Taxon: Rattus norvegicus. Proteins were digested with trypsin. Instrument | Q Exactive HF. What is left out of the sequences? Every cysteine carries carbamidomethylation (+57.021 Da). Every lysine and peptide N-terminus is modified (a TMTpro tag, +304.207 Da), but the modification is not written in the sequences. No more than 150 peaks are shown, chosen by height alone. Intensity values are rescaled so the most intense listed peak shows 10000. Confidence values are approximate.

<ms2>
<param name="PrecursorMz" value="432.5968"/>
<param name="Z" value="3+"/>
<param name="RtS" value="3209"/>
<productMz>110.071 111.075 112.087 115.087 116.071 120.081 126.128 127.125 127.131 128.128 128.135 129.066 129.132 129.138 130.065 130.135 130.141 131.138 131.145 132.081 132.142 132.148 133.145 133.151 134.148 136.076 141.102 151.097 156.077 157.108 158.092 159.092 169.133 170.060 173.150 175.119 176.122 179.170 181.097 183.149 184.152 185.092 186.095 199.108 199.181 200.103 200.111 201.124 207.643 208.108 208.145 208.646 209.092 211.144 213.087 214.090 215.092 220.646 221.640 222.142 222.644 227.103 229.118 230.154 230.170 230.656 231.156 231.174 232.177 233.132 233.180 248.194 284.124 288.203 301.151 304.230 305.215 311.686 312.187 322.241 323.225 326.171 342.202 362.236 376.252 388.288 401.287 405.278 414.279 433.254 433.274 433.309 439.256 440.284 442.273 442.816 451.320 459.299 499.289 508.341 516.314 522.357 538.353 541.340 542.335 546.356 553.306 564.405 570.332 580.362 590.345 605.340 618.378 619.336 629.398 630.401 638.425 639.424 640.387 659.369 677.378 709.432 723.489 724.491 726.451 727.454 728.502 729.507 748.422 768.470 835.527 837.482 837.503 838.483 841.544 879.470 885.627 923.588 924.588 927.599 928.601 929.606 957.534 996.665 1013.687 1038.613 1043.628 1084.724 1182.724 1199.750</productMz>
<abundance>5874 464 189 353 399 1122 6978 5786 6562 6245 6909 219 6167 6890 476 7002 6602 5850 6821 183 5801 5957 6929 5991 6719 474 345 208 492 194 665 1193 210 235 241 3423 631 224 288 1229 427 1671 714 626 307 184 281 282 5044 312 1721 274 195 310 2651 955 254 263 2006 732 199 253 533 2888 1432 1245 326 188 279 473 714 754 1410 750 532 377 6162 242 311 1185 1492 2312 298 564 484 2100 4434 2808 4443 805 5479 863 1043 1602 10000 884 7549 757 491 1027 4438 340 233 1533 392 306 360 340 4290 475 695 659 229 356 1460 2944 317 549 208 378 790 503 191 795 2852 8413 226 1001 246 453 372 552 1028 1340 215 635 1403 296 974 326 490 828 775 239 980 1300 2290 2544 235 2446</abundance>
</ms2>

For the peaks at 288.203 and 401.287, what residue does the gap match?
The step is 113.084; leucine or isoleucine (L/I) has residue mass 113.084 and matches it.

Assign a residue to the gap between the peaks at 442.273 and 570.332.
Spacing 128.059 -> glutamine (Q), residue mass 128.059.

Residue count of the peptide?
8 residues long.

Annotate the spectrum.
175.119 → y(1) +R
288.203 → y(2) +I
401.287 → y(3) +L
516.314 → y(4) +D
629.398 → y(5) +L
726.451 → y(6) +P
442.273 → b(1) +H
221.640 → b(1)++
570.332 → b(2) +Q
157.108 → y(1)-H2O
158.092 → y(1)-NH3
499.289 → y(4)-NH3
837.482 → y(7)-NH3
553.306 → b(2)-NH3
414.279 → a(1)
542.335 → a(2)
326.171 → int. PLD
342.202 → int. LDL
439.256 → int. PLDL
110.071 → imm H
112.087 → imm R-NH3
305.215 → intact tag
126.128 → reporter ion
127.125 → reporter ion
127.131 → reporter ion
128.128 → reporter ion
128.135 → reporter ion
129.132 → reporter ion
129.138 → reporter ion
130.135 → reporter ion
130.141 → reporter ion
131.138 → reporter ion
131.145 → reporter ion
132.142 → reporter ion
132.148 → reporter ion
133.145 → reporter ion
133.151 → reporter ion
134.148 → reporter ion
111.075 → imm H isotope
176.122 → y(1) isotope
222.142 → b(1)++ isotope
222.644 → b(1)++ 2nd isotope

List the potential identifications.
HQPLDLIR
Reliability: 99%
Lower-ranked matches: none